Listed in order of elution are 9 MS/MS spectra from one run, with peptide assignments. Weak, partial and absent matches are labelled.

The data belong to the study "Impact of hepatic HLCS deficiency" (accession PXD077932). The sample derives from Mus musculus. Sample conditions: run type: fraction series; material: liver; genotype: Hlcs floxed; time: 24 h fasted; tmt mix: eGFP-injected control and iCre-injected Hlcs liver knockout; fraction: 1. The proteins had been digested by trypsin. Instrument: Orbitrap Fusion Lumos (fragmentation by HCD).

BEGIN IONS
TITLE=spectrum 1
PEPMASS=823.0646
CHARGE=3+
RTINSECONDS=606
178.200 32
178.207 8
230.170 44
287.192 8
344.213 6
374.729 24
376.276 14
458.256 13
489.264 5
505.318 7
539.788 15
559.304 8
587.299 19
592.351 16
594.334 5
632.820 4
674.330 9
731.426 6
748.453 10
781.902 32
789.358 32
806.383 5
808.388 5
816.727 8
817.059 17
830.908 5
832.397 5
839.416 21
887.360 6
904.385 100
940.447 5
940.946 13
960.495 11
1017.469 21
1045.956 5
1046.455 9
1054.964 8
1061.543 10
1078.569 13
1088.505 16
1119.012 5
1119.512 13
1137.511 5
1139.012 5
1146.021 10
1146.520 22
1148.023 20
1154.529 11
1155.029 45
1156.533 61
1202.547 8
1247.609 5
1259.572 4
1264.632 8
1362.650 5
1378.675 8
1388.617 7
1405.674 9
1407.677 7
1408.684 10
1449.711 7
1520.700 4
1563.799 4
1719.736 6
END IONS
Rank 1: (tmt)-GGNESDDLANGETGGDRSEK(tmt) with an M+1 precursor
Confidence: 99%
Share of listed intensity explained: 65%; Source protein: Transport and Golgi organization protein 1 homolog (Mia3, Q8BI84); Position in protein: 1454-1473; Protein's organism: Mus musculus
Explained peaks: y1 376.276 | y2 505.318 | y3 592.351 | y4 748.453 | y4^2 374.729 | y7^2 489.264 | y8 1078.569 | y8^2 539.788 | y10 1264.632 | y10^2 632.820 | y11 1378.675 | y12 1449.711 | y13^2 781.902 | y14^2 839.416 | y16^2 940.447 | b1 287.192 | b2 344.213 | b3 458.256 | b4 587.299 | b5 674.330 | b6 789.358 | b7 904.385 | b8 1017.469 | b9 1088.505 | b10 1202.547 | b11 1259.572 | b12 1388.617 | b19^2 1045.956 | y4-17 731.426 | y7-17 960.495 | y8-17 1061.543 | y10-17 1247.609 | y14-17^2 830.908 | b7-17 887.360 | a4 559.304 | p-18^3 816.727 | p-17^3 817.059 | intact tag 230.170 | y16^2 M+1 940.946 | b19^2 M+1 1046.455

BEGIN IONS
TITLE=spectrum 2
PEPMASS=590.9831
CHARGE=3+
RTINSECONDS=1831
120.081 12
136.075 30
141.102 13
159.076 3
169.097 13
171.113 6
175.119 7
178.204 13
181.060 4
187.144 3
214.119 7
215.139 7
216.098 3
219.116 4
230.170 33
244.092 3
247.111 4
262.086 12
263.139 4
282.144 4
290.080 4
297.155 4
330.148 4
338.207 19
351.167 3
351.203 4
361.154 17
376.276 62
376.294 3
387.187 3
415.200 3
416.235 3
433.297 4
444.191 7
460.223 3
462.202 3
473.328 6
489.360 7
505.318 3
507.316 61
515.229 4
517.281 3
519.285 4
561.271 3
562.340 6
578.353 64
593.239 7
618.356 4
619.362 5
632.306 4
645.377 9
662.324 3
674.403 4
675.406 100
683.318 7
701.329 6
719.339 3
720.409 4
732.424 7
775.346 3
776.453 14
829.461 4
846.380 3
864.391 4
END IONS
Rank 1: VNM(ox)VTASYITPAMK(tmt)
Confidence: 99%
Share of listed intensity explained: 73%; Source protein: Alpha-aminoadipic semialdehyde synthase, mitochondrial (Aass, Q99K67); Position in protein: 571-584; Protein's organism: Mus musculus
Explained peaks: y1 376.276 | y2 507.316 | y3 578.353 | y4 675.406 | y4^2 338.207 | y5 776.453 | b2 214.119 | b3 361.154 | b4 460.223 | b5 561.271 | b6 632.306 | b7 719.339 | b3-64 297.155 | b7-18 701.329 | b8-18 864.391 | internal PA-28 141.102 | internal AS 159.076 | internal PA 169.097 | internal IT-28 187.144 | internal IT 215.139 | internal M(ox)V-28 219.116 | internal M(ox)V 247.111 | internal NM(ox) 262.086 | internal NM(ox)VT 462.202 | imm Y 136.075 | intact tag 230.170

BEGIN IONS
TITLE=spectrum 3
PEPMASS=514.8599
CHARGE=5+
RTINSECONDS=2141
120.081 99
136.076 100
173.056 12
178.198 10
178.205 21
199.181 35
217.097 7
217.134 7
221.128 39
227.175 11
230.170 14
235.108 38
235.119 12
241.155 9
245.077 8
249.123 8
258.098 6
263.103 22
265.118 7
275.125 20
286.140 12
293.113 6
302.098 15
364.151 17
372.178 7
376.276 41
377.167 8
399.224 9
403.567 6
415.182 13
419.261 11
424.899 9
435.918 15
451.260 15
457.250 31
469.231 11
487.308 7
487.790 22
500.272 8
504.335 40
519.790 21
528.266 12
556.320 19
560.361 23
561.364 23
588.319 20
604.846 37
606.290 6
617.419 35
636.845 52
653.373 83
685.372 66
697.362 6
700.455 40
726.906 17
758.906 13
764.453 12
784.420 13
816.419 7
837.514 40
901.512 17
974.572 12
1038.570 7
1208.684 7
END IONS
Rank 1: LLGDEYTFDFPPHHHM(ox)IQK(tmt)
Confidence: 99%
Share of listed intensity explained: 90%; Source protein: Sarcosine dehydrogenase, mitochondrial (Sardh, Q99LB7); Position in protein: 542-560; Protein's organism: Mus musculus
Explained peaks: y1 376.276 | y2 504.335 | y3 617.419 | y4 764.453 | y5 901.512 | y5^2 451.260 | y6 1038.570 | y6^2 519.790 | y7^2 588.319 | y8^2 636.845 | y8^3 424.899 | y9^2 685.372 | y9^3 457.250 | y10^2 758.906 | y11^2 816.419 | b2 227.175 | b4 399.224 | b5 528.266 | y2-17 487.308 | y4-64 700.455 | y5-64 837.514 | y5-64^2 419.261 | y6-64 974.572 | y6-64^2 487.790 | y7-64^2 556.320 | y8-64 1208.684 | y8-64^2 604.846 | y9-64^2 653.373 | y10-64^2 726.906 | y11-64^2 784.420 | a2 199.181 | a5 500.272 | internal GD 173.056 | internal TF-28 221.128 | internal FD-28 235.108 | internal PH 235.119 | internal DE 245.077 | internal TF 249.123 | internal FD 263.103 | internal YT 265.118 | internal HH 275.125 | internal LGD 286.140 | internal EY 293.113 | internal GDE 302.098 | internal TFD 364.151 | internal PHH 372.178 | internal LGDE 415.182 | internal PPHH 469.231 | internal PPHHH 606.290 | imm F 120.081 | imm Y 136.076 | intact tag 230.170

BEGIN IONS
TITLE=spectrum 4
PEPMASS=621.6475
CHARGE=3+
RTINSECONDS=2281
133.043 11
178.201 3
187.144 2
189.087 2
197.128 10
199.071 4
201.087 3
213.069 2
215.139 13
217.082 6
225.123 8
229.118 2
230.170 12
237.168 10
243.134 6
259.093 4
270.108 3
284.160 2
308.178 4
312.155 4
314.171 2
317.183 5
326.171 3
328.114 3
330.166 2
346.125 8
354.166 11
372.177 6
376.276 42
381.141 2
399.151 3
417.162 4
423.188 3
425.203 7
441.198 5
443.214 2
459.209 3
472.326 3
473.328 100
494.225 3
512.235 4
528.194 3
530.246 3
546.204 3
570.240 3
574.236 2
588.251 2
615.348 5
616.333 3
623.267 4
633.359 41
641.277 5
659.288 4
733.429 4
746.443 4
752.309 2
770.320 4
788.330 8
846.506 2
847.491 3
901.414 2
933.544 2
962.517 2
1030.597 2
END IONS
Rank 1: ELEASEELDTIC(cam)PK(tmt)
Confidence: 99%
Share of listed intensity explained: 83%; Source protein: Glutaredoxin-3 (Glrx3, Q9CQM9); Position in protein: 220-233; Protein's organism: Mus musculus
Explained peaks: y1 376.276 | y2 473.328 | y2^2 237.168 | y3 633.359 | y3^2 317.183 | y4 746.443 | y5 847.491 | y6 962.517 | b2 243.134 | b3 372.177 | b4 443.214 | b5 530.246 | b6 659.288 | b7 788.330 | b8 901.414 | y3-18 615.348 | y3-17 616.333 | b2-18 225.123 | b3-18 354.166 | b4-18 425.203 | b5-18 512.235 | b6-18 641.277 | b7-18 770.320 | a2 215.139 | internal SE-28 189.087 | internal SE-18 199.071 | internal EA 201.087 | internal SE 217.082 | internal LD 229.118 | internal EE 259.093 | internal LDT-18 312.155 | internal LEA 314.171 | internal SEE-18 328.114 | internal LDT 330.166 | internal SEE 346.125 | internal EASE 417.162 | internal SEEL 459.209 | imm C(cam) 133.043 | intact tag 230.170

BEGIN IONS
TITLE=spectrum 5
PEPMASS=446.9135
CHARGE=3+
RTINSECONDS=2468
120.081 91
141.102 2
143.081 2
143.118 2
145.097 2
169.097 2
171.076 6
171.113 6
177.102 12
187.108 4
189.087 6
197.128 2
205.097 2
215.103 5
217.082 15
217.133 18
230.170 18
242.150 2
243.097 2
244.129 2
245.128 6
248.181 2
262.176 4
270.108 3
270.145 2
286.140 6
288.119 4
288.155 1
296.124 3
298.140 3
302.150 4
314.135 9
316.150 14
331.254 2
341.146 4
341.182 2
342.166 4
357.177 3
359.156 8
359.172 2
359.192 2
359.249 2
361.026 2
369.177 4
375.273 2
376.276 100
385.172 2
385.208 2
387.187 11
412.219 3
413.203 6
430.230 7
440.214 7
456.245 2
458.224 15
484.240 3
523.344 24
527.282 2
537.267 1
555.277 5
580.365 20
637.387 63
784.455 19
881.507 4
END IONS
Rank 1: TDVAAPFGGFK(tmt)
Confidence: 99%
Share of listed intensity explained: 86%; Source protein: Cytosolic 10-formyltetrahydrofolate dehydrogenase (Aldh1l1, Q8R0Y6); Position in protein: 866-876; Protein's organism: Mus musculus
Explained peaks: y1 376.276 | y2 523.344 | y2^2 262.176 | y3 580.365 | y4 637.387 | y5 784.455 | y6 881.507 | b2 217.082 | b3 316.150 | b4 387.187 | b5 458.224 | b6 555.277 | y1-17 359.249 | b3-18 298.140 | b4-18 369.177 | b5-18 440.214 | b6-18 537.267 | a2 189.087 | a3 288.155 | a4 359.192 | a5 430.230 | a6 527.282 | internal AP-28 141.102 | internal AA 143.081 | internal VA-28 143.118 | internal AP 169.097 | internal VA 171.113 | internal FG-28 177.102 | internal DV-28 187.108 | internal FG 205.097 | internal DV 215.103 | internal PF-28 217.133 | internal VAA 242.150 | internal PF 245.128 | internal DVA 286.140 | internal PFG 302.150 | internal DVAA 357.177 | internal PFGG 359.172 | imm F 120.081 | intact tag 230.170

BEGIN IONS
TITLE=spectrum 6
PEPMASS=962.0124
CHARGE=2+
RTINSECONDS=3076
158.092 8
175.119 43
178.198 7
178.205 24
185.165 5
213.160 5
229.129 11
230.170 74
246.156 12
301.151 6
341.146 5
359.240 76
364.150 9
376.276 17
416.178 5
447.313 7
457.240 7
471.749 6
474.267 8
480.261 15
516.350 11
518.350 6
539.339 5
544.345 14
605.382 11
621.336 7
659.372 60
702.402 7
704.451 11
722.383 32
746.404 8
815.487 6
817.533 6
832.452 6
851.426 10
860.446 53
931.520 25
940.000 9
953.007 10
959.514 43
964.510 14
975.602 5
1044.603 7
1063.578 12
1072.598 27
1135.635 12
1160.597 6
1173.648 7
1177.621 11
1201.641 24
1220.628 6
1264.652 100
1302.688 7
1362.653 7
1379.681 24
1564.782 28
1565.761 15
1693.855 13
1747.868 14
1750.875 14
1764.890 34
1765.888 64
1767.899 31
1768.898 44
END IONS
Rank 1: K(tmt)WDSNVIETFDIAR
Confidence: 95%
Share of listed intensity explained: 69%; Source protein: START domain-containing protein 10 (Stard10, Q9JMD3); Position in protein: 94-107; Protein's organism: Mus musculus
Explained peaks: y1 175.119 | y2 246.156 | y3 359.240 | y4 474.267 | y5 621.336 | y6 722.383 | y7 851.426 | y8 964.510 | y9 1063.578 | y10 1177.621 | y11 1264.652 | y12 1379.681 | y13 1565.761 | b2 544.345 | b3 659.372 | b4 746.404 | b5 860.446 | b6 959.514 | b7 1072.598 | b8 1201.641 | b9 1302.688 | b11 1564.782 | y1-17 158.092 | y2-17 229.129 | y4-17 457.240 | y10-17 1160.597 | y12-17 1362.653 | a2 516.350 | a5 832.452 | a6 931.520 | a7 1044.603 | a8 1173.648 | p-18^2 953.007 | internal VI-28 185.165 | internal VI 213.160 | internal SNV 301.151 | internal TFD 364.150 | internal DSNV 416.178 | intact tag 230.170

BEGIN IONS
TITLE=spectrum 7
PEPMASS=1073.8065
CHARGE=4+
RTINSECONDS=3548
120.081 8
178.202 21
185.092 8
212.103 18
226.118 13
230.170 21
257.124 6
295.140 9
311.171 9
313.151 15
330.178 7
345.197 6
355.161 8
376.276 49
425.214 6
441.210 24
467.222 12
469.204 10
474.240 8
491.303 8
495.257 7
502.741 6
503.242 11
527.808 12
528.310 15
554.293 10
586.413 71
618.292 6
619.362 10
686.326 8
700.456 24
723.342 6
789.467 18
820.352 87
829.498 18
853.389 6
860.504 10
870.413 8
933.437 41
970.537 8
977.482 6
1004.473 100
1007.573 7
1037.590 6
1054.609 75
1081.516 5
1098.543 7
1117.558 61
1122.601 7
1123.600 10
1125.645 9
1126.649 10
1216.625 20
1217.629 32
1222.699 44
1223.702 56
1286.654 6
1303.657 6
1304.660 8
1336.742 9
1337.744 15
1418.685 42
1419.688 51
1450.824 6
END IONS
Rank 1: (tmt)-DEGSSDLAIVSDPSQQLPSPNVNNFLNPAPQENPLK(tmt) with an M+2 precursor
Confidence: 95%
Share of listed intensity explained: 85%; Source protein: Interferon regulatory factor 3 (Irf3, P70671); Position in protein: 153-188; Protein's organism: Mus musculus
Explained peaks: y1 376.276 | y3 586.413 | y4 700.456 | y5 829.498 | y7 1054.609 | y7^2 527.808 | y8 1125.645 | y9 1222.699 | y10 1336.742 | b1 345.197 | b2 474.240 | b4 618.292 | b6 820.352 | b7 933.437 | b8 1004.473 | b9 1117.558 | b10 1216.625 | b11 1303.657 | b12 1418.685 | y7-17 1037.590 | internal PS 185.092 | internal PN 212.103 | internal PQ 226.118 | internal QQ 257.124 | internal PSQ-18 295.140 | internal PNV 311.171 | internal PSQ 313.151 | internal PQE 355.161 | internal PNVN 425.214 | internal PSQQ 441.210 | internal PQEN 469.204 | internal PSPNV 495.257 | internal PSQQL 554.293 | internal PNVNNF 686.326 | imm F 120.081 | intact tag 230.170 | y7^2 M+1 528.310 | y8 M+1 1126.649 | b10 M+1 1217.629 | y9 M+1 1223.702 | b11 M+1 1304.660 | y10 M+1 1337.744 | b12 M+1 1419.688

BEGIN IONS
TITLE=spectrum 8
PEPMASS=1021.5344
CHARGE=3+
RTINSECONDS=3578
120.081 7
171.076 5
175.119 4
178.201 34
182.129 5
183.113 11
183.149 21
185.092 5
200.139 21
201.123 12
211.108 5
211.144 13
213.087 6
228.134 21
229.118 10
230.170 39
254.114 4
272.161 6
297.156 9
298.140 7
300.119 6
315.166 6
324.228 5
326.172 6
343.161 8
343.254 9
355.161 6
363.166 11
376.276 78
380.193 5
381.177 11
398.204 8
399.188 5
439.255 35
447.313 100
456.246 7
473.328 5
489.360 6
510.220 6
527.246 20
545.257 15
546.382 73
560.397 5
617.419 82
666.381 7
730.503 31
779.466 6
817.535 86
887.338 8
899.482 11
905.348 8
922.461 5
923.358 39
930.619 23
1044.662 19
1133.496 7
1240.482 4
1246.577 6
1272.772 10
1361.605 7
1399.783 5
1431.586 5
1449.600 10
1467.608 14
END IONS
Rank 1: QVSTEPSSTSSSSSDPILDLNISLAVAK(tmt)
Confidence: 90%
Share of listed intensity explained: 78%; Source protein: Na(+)/H(+) exchange regulatory cofactor NHE-RF1 (Nherf1, P70441); Position in protein: 301-328; Protein's organism: Mus musculus
Explained peaks: y1 376.276 | y2 447.313 | y3 546.382 | y4 617.419 | y5 730.503 | y6 817.535 | y7 930.619 | y8 1044.662 | y10 1272.772 | b2 228.134 | b3 315.166 | b5 545.257 | b15 1467.608 | b2-17 211.108 | b3-18 297.156 | b3-17 298.140 | b4-18 398.204 | b4-17 399.188 | b5-18 527.246 | b15-18 1449.600 | a2 200.139 | internal IS-18 183.113 | internal PI-28 183.149 | internal PS 185.092 | internal IS 201.123 | internal PI 211.144 | internal DP 213.087 | internal LD 229.118 | internal SLA 272.161 | internal SDP 300.119 | internal PIL 324.228 | internal DPI 326.172 | internal DLN 343.161 | internal DPIL 439.255 | internal LDLN 456.246 | internal PILDLN 666.381 | intact tag 230.170

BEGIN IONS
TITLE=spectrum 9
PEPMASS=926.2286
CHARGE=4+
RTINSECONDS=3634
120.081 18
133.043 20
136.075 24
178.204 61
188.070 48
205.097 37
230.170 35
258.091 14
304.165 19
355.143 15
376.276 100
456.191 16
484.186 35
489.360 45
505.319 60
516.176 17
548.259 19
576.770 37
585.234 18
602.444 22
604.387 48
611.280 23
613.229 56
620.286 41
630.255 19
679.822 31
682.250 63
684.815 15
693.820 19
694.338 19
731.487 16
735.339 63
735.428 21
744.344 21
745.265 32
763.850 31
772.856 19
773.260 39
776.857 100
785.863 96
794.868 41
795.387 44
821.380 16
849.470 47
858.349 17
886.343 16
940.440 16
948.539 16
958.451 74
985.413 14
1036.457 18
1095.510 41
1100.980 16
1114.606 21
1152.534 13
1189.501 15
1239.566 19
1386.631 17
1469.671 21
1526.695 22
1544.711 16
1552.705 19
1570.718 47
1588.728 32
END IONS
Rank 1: (tmt)-M(ox)LIEHDSTWDPAQPPRDLTDAFLAEVEK(tmt) with an M+3 precursor
Confidence: 60%
Explained peaks: y1 376.276 | y2 505.319 | y3 604.387 | b9^2 679.822 | b11 1570.718 | b11^2 785.863 | b12^2 821.380 | b11-18 1552.705 | b11-18^2 776.857 | imm F 120.081